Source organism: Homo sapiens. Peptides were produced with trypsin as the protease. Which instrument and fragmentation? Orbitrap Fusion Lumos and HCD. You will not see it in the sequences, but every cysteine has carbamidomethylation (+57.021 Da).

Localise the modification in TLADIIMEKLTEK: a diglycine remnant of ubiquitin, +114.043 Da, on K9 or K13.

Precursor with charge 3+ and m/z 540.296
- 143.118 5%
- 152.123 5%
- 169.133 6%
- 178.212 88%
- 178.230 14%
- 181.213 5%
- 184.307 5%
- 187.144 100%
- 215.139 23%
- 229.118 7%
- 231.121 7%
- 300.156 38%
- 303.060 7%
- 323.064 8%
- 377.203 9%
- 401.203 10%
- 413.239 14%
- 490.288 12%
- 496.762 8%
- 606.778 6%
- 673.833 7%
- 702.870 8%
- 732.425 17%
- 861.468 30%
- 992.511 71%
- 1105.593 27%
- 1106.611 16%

On the basis of y3 at 377.203 and y4 at 490.288, the site that fits is K9, not K13. Localized to K9: TLADIIMEK[+114.0429]LTEK.

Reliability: near certain
Assignments: {"a2": 187.144, "b2": 215.139, "internal DI": 229.118, "internal LAD": 300.156, "y3": 377.203, "b4": 401.203, "internal LADI": 413.239, "y4": 490.288, "y7++": 496.762, "y11++": 702.870, "y5": 732.425, "y6": 861.468, "y7": 992.511, "y8": 1105.593}